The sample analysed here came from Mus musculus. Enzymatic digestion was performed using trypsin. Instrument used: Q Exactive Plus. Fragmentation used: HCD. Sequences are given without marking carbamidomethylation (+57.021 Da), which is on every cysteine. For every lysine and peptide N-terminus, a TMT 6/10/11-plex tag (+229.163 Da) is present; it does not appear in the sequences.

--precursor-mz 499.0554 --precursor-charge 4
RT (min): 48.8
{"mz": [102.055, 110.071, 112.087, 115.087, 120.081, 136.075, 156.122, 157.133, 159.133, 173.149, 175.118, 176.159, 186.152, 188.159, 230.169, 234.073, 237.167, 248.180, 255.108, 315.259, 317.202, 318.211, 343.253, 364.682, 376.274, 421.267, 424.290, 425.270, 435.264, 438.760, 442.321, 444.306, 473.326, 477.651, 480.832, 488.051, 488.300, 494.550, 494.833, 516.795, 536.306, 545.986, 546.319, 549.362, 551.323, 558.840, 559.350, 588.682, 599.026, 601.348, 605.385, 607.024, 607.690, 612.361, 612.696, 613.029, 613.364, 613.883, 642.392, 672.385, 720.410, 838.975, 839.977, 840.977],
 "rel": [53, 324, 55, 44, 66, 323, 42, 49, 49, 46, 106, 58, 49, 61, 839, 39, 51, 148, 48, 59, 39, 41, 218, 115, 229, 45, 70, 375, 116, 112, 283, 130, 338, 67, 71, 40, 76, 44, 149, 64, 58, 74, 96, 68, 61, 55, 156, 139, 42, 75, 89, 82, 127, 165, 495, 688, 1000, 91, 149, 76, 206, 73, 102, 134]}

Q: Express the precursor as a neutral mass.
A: 1992.192 Da; that is (m/z − 1.00728) times 4.

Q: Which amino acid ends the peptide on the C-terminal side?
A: Residue: lysine (K).

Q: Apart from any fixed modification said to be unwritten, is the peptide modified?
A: No reportable modification.

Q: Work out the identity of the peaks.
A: 376.274 = y1 +K, 473.326 = y2 +P, 237.167 = y2(2+), 444.306 = y4(2+) +GK, 494.833 = y5(2+) +T, 559.350 = y6(2+) +E, 425.270 = y7(3+) +R, 343.253 = b1 +L, 442.321 = b2 +V, 605.385 = b3 +Y, 720.410 = b4 +D, 438.760 = b5(2+) +R, 315.259 = a1, 494.550 = prec-H2O(4+), 102.055 = Imm-E, 112.087 = Imm-R-NH3, 136.075 = Imm-Y, 230.169 = whole tag

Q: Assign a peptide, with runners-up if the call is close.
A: LVYDRETGKPK
P(correct): 99%
Other candidates: none

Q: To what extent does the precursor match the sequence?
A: Calculated m/z 499.0567 implies an error of -2.6 ppm.